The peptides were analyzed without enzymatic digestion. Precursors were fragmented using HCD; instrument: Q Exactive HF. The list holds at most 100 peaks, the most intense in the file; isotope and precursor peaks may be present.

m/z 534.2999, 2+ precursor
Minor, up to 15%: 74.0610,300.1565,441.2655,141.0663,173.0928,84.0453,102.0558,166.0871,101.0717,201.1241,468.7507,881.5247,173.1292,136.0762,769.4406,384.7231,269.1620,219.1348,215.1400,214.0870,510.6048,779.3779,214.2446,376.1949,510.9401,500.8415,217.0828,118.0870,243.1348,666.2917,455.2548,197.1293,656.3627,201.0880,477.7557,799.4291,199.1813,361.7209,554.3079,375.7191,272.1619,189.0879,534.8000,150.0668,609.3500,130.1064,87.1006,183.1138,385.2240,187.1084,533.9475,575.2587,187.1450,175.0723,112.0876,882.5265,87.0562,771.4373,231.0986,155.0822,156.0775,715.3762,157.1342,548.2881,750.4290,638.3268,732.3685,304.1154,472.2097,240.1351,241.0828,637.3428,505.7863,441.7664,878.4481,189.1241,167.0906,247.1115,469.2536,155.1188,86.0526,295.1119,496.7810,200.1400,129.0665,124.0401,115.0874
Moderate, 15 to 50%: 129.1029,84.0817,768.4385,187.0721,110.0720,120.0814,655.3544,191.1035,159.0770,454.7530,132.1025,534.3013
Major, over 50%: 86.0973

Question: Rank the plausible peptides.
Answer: GEILTREHI
Assignment confidence: 99%
Other contenders: none in contention

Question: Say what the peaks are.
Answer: 74.0610 [Imm-T], 84.0453 [Imm-E-H2O], 86.0973 [Imm-L/I], 87.1006 [Imm-L/I isotope], 102.0558 [Imm-E], 110.0720 [Imm-H], 112.0876 [Imm-R-NH3], 132.1025 [y1], 159.0770 [a2], 187.0721 [b2], 187.1450 [int LT-CO], 197.1293 [int LT-H2O], 215.1400 [int LT], 243.1348 [int EI], 269.1620 [y2], 272.1619 [a3], 300.1565 [b3], 375.7191 [y6-H2O++], 384.7231 [y6++], 385.2240 [y6++ isotope], 441.2655 [y7++], 441.7664 [y7++ isotope], 468.7507 [b8++], 469.2536 [b8++ isotope], 496.7810 [y8-H2O++], 505.7863 [y8++], 534.3013 [prec++], 534.8000 [prec++ isotope], 554.3079 [y4], 637.3428 [y5-H2O], 638.3268 [y5-NH3], 655.3544 [y5], 656.3627 [y5 isotope], 750.4290 [y6-H2O], 768.4385 [y6], 769.4406 [y6 isotope], 771.4373 [a7], 799.4291 [b7], 881.5247 [y7], 882.5265 [y7 isotope]